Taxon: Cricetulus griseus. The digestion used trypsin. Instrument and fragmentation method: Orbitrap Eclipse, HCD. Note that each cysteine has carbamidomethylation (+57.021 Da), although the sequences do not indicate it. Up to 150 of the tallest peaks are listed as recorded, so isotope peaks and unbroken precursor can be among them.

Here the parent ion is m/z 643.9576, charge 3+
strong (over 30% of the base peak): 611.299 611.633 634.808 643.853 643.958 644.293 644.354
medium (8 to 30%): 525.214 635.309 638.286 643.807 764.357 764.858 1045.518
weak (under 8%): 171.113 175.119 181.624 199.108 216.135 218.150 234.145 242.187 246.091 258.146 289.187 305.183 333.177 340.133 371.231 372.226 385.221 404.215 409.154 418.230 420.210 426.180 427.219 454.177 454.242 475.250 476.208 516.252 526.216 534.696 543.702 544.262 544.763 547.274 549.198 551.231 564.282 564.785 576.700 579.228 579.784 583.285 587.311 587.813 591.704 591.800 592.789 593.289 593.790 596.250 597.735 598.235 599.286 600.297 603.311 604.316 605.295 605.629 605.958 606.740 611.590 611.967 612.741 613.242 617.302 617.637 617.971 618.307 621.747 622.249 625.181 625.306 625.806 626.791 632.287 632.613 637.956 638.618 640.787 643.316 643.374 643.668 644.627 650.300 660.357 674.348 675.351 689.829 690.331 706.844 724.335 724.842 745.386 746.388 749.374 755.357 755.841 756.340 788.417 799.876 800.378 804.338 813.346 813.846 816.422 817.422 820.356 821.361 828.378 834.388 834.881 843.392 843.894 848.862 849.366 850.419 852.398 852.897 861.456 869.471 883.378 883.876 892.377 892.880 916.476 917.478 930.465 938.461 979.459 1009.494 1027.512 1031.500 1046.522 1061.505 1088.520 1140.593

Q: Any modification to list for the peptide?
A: Reportable modification: yes; phosphorylation on S4.

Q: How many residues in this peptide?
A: Its length is 16 residues.

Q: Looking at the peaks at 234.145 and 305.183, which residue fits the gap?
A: The separation is 71.038, consistent with alanine (A) at residue mass 71.037.

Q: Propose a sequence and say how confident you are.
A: RLDS(+79.97)ENRETVTEDASK
Confidence: 99%
Alternative assignments: -

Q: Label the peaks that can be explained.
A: 216.135 = y2-H2O, 234.145 = y2, 305.183 = y3, 385.221 = b3, 420.210 = y4, 427.219 = b7-H3PO4++, 454.242 = b4-H3PO4, 476.208 = b7++, 583.285 = b5-H3PO4, 591.800 = b10-H3PO4++, 611.299 = parent-H3PO4+++, 611.633 = parent-H3PO4+++ iso1, 611.967 = parent-H3PO4+++ iso2, 625.306 = y11++, 625.806 = y11++ iso1, 632.287 = y6-H2O, 637.956 = parent-H2O+++, 638.286 = parent-NH3+++, 638.618 = parent-NH3+++ iso1, 640.787 = b10++, 643.958 = parent+++, 644.293 = parent+++ iso1, 644.627 = parent+++ iso2, 650.300 = y6, 689.829 = y12++, 690.331 = y12++ iso1, 706.844 = b12-H3PO4++, 724.335 = y13-H3PO4++, 724.842 = y13-H3PO4++ iso1, 749.374 = y7, 764.357 = b13-H3PO4++, 764.858 = b13-H3PO4++ iso1, 799.876 = b14-H3PO4++, 800.378 = b14-H3PO4++ iso1, 804.338 = b13-H2O++, 813.346 = b13++, 813.846 = b13++ iso1, 843.392 = b15-H3PO4++, 843.894 = b15-H3PO4++ iso1, 848.862 = b14++, 849.366 = b14++ iso1, 850.419 = y8, 883.378 = b15-H2O++, 883.876 = b15-H2O++ iso1, 892.377 = b15++, 892.880 = b15++ iso1, 979.459 = y9